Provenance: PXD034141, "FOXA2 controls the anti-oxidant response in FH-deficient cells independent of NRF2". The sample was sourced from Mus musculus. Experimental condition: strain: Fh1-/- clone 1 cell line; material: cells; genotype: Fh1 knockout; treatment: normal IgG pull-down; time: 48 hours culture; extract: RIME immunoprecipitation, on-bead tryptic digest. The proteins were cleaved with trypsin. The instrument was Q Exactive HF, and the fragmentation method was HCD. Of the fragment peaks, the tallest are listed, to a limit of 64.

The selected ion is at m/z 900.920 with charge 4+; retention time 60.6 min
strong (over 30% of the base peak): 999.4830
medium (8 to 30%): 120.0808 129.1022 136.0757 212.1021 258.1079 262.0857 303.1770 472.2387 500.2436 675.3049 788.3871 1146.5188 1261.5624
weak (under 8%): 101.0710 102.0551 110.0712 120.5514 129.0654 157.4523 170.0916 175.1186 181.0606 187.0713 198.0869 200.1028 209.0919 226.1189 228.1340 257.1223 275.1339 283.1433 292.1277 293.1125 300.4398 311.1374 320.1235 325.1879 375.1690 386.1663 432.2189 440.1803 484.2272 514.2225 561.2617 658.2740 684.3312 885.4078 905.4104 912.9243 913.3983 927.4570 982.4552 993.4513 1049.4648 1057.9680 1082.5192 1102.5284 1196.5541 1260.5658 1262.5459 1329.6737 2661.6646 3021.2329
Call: ADAQQN[+0.9840]KFNKDQQSAFYEILNM[+15.9949]PNLNEEQR
Estimated confidence: 45%
Runners-up: ADAQQNKFN[+0.9840]KDQQSAFYEILNM[+15.9949]PNLNEEQR (30%); ADAQQNKFNKDQQ[+0.9840]SAFYEILNM[+15.9949]PNLNEEQR (5%); ADAQQNKFNKDQ[+0.9840]QSAFYEILNM[+15.9949]PNLNEEQR (5%)
Too few site-determining ions to place the modification firmly.
Precursor neutral mass: 3599.651 Da
Assignments, assuming the first: 175.1186 y1+, 303.1770 y2+, 432.2189 y3+, 561.2617 y4+, 675.3049 y5+, 788.3871 y6+, 999.4830 y8+, 500.2436 y8++, 1146.5188 y9+, 1260.5658 y10+, 187.0713 b2+, 258.1079 b3+, 386.1663 b4+, 514.2225 b5+, 993.4513 b17++, 1057.9680 b18++, 658.2740 y5-NH3+, 885.4078 y7-NH3+, 982.4552 y8-NH3+, 1082.5192 y9-CH4SO+, 1049.4648 b18-NH3++, 200.1028 int AQ, 212.1021 int PN, 228.1340 int LN, 257.1223 int QQ, 262.0857 int NM[+15.9949], 283.1433 int FY-CO, 293.1125 int YE, 311.1374 int FY, 325.1879 int PNL, 375.1690 int LNM[+15.9949], 440.1803 int FYE, 101.0710 Q immonium, 102.0551 E immonium, 120.0808 F immonium, 136.0757 Y immonium, 1261.5624 y10+ isotope